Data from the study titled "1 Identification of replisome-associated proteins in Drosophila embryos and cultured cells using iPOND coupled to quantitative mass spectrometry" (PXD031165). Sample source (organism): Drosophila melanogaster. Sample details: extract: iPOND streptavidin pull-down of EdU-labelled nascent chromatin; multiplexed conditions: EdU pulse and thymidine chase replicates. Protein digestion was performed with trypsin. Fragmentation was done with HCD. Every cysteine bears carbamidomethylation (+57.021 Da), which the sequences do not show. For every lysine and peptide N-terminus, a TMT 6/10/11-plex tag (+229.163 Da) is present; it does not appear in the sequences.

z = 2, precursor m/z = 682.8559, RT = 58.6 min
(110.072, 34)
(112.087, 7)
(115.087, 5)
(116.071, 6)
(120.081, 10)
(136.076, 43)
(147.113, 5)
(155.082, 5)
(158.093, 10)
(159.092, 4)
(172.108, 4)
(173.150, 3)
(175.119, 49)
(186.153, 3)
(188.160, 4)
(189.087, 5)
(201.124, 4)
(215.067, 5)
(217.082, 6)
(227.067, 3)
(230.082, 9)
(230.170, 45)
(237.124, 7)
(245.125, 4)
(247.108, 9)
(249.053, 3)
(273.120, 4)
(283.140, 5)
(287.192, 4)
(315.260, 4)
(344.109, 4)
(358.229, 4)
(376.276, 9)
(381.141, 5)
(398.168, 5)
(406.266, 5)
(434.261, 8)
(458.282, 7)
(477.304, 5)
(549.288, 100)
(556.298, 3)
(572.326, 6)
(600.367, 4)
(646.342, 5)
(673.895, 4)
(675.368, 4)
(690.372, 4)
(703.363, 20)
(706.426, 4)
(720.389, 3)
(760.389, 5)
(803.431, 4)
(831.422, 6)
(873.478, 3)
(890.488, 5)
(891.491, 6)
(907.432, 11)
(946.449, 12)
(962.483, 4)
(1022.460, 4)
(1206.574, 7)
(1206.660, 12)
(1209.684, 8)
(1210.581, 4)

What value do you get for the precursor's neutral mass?
A neutral mass of 1363.697 Da follows from (m/z − 1.00728) × 2.

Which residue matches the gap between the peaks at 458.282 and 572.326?
Subtraction gives 114.044, which matches the residue mass of asparagine (N) (114.043).

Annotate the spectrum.
m/z 175.12: y1 +R
m/z 907.43: y8
m/z 1022.46: y9 +D
m/z 458.28: b2 +LD
m/z 572.33: b3 +N
m/z 703.36: b4 +M
m/z 760.39: b5 +G
m/z 962.48: b7 +TT
m/z 158.09: y1-NH3
m/z 273.12: y2-NH3
m/z 315.26: a1
m/z 675.37: a4
m/z 112.09: immonium R-NH3
m/z 230.17: cleaved tag

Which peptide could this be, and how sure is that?
1) LDNMGTTIDR, confident, 99%